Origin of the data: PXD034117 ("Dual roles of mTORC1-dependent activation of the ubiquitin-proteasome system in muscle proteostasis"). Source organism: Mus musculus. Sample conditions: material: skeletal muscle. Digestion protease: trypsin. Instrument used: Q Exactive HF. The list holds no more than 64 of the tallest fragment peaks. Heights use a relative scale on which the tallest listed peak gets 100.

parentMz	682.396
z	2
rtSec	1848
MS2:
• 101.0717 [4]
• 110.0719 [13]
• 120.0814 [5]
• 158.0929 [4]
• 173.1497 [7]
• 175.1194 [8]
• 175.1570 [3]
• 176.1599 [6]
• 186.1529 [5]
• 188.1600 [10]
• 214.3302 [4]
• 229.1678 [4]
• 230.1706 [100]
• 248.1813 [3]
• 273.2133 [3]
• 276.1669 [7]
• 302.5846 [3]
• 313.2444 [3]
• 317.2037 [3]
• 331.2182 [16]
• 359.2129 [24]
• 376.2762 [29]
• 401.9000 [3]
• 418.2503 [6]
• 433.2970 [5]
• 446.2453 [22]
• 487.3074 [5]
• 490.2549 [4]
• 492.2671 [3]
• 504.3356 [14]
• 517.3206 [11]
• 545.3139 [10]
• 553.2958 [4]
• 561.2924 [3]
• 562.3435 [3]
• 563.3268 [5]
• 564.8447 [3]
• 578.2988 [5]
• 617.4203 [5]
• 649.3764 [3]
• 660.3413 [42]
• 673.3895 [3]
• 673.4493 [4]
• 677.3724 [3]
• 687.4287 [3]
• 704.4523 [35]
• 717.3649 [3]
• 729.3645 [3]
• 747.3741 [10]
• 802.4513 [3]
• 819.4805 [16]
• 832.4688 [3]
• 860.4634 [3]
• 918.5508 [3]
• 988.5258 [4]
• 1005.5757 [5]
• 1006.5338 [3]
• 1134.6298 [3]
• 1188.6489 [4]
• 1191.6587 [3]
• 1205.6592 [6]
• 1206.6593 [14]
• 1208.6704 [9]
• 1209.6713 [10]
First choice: [+229.1629]-ETAGETLGK[+229.1629]
Probability correct: 40%
Could also be: [+229.1629]-ETAEGTLGK[+229.1629] - 25%
The peaks leave doubt about the order of one residue pair.
Neutral mass: 1362.777 Da
Fragment assignments for the leading candidate:
  376.2762 y1
  433.2970 y2
  1005.5757 y8
  359.2129 b1
  717.3649 b5
  988.5258 b8
  331.2182 a1
  673.3895 precursor-18(2+)
  230.1706 cleaved tag